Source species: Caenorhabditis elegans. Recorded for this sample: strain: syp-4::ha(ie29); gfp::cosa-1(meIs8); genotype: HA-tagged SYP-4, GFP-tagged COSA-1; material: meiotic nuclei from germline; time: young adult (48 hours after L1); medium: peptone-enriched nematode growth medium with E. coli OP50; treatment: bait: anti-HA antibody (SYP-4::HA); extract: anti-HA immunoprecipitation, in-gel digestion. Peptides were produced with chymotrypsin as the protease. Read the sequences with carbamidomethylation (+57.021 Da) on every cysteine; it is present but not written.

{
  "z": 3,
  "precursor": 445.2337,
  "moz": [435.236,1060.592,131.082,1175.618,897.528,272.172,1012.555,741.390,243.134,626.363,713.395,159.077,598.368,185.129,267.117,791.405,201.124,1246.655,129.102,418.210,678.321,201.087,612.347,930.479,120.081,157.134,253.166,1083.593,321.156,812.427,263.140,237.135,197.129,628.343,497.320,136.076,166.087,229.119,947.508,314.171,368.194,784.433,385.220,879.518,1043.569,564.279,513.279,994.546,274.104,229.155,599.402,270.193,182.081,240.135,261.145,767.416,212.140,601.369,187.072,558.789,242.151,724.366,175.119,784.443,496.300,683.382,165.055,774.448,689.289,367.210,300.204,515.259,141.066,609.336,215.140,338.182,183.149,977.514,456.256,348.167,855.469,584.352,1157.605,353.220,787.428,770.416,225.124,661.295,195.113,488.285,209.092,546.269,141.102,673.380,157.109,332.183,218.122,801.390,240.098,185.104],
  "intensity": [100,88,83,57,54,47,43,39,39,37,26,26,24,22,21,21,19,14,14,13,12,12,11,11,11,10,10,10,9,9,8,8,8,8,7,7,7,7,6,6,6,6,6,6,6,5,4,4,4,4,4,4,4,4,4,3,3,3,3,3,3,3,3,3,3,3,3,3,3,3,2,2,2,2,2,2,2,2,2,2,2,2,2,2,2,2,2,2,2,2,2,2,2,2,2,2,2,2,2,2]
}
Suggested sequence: SADLRLNEPRY - 0.99
Molecular formula: C57H92N18O19
Theoretical neutral mass: 1332.6786 Da
Bond coverage: 10 of 10
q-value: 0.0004
From protein: Electron transfer flavoprotein subunit beta (etfb-1, Q9TXI4)
Species: Caenorhabditis elegans
Measured neutral mass: 1332.679 Da
Order taken from the database: none
Fragment ions:
a_2: 131.082
Imm-Y: 136.076
b_2-H2O: 141.066
b_2: 159.077
y_1: 182.081
AD internal: 187.072
DL-CO internal: 201.124
y_3 2+: 218.122
DL internal: 229.119
b_5-H2O 2+: 263.140
LR internal: 270.193
b_3: 274.104
y_2-NH3: 321.156
y_2: 338.182
DLR internal: 385.220
y_3-NH3: 418.210
y_3: 435.236
ADLR internal: 456.256
LRLN internal: 497.320
RLNE internal: 513.279
y_4-H2O: 546.269
y_4: 564.279
y_5-NH3: 661.295
y_5: 678.321
b_7: 770.416
y_6: 791.405
y_7-NH3: 930.479
y_7: 947.508
y_8-NH3: 1043.569
y_8: 1060.592
y_9-H2O: 1157.605
y_9: 1175.618
y_10: 1246.655